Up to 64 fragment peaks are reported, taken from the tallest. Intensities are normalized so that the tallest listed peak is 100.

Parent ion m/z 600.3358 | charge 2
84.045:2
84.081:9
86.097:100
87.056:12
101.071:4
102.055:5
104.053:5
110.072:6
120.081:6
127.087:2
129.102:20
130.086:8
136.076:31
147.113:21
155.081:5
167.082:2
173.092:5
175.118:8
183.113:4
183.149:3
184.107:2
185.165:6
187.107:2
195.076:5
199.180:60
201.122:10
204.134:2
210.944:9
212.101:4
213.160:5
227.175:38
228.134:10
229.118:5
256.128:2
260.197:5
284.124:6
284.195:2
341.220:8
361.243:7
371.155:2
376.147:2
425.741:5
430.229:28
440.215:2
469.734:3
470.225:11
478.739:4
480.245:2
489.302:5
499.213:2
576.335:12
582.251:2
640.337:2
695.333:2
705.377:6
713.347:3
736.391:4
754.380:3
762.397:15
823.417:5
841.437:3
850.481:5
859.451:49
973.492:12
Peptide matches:
  LLNPGESQTLK [very strong, 99%]
Modifications: none
Molecular formula: C52H90N14O18
Mass error: +1.1 ppm
Share of listed intensity explained: 74%
Bonds covered: 9 of 10
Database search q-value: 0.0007
Measured neutral mass: 1198.657 Da
Residues whose order the peaks leave open: none
Explained peaks:
| m/z | ion |
|---|---|
| 147.113 | y1 +K |
| 260.197 | y2 +L |
| 361.243 | y3 +T |
| 489.302 | y4 +Q |
| 576.335 | y5 +S |
| 705.377 | y6 +E |
| 762.397 | y7 +G |
| 859.451 | y8 +P |
| 430.229 | y8++ |
| 973.492 | y9 +N |
| 227.175 | b2 +LL |
| 341.220 | b3 +N |
| 129.102 | y1-H2O |
| 130.086 | y1-NH3 |
| 841.437 | y8-H2O |
| 478.739 | y9-NH3++ |
| 199.180 | a2 |
| 127.087 | internal-PG-CO |
| 155.081 | internal-PG |
| 184.107 | internal-NP-CO |
| 212.101 | internal-NP |
| 228.134 | internal-LN |
| 284.124 | internal-PGE |
| 371.155 | internal-PGES |
| 499.213 | internal-PGESQ |
| 84.045 | E-H2O immonium |
| 84.081 | K-NH3 immonium |
| 86.097 | L/I immonium |
| 87.056 | N immonium |
| 101.071 | Q immonium |
| 102.055 | E immonium |

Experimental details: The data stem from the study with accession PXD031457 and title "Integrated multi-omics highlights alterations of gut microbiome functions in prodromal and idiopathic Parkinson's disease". Multi-omics study (metagenomics, metatranscriptomics, metabolomics and metaproteomics) of fecal microbiomes from people with Parkinson's disease, people with idiopathic REM sleep behaviour disorder (a prodrome of Parkinson's disease) and healthy controls. These runs are label-free metaproteomics of stool samples, aimed at functional differences of the gut microbiome between the groups. Sample conditions: organism: human gut metagenome; material: feces. The sample was digested using trypsin. Instrument | Q Exactive HF.